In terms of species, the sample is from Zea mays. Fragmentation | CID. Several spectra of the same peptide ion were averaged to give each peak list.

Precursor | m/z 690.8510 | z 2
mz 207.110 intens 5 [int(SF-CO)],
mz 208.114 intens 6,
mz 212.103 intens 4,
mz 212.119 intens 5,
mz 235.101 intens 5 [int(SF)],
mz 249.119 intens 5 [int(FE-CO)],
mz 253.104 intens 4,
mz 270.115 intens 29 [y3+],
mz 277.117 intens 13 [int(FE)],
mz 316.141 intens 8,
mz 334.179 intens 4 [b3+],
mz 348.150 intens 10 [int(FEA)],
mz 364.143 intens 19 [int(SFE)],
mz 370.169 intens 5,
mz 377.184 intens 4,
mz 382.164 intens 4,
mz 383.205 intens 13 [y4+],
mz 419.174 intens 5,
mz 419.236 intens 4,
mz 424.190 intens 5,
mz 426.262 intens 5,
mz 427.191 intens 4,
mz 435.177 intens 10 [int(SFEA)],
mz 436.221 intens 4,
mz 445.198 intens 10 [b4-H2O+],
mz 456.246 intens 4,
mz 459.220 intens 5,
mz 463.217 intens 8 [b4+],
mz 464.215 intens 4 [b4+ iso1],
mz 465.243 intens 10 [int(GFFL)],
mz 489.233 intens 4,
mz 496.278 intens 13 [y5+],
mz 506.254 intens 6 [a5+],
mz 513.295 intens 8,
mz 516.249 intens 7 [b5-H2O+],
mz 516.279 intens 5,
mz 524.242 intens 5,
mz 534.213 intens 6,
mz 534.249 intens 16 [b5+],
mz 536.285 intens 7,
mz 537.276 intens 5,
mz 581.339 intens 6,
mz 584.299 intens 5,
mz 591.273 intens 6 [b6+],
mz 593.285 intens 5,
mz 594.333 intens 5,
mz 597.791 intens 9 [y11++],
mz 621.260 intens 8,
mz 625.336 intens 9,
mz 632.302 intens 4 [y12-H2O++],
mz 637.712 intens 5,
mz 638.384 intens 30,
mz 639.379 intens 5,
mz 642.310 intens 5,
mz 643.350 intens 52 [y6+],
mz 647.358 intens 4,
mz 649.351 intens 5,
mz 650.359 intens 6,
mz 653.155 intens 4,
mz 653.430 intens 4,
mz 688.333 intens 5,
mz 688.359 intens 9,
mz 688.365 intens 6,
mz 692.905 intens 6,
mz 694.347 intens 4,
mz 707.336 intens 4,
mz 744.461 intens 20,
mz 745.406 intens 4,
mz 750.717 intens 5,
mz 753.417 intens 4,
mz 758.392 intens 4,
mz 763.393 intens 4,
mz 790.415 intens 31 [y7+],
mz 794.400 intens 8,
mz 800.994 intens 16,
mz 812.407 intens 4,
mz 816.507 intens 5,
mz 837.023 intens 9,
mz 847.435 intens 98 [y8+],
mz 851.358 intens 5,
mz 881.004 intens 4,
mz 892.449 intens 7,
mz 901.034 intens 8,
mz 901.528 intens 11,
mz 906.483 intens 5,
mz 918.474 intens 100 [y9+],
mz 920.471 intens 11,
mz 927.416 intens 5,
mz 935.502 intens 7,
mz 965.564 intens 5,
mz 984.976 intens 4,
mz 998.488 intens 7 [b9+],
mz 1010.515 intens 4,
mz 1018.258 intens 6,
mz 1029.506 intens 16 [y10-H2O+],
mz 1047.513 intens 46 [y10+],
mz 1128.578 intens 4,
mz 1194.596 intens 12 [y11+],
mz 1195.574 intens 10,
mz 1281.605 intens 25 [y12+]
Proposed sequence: VSFEAGFFLLGGH
Certainty: 99%
Other candidates: none
Chemical formula: C67H93N15O17
Calculated mass: 1379.6874 Da
Bond coverage: 10 of 12
Residues the ladder does not order: G11-H13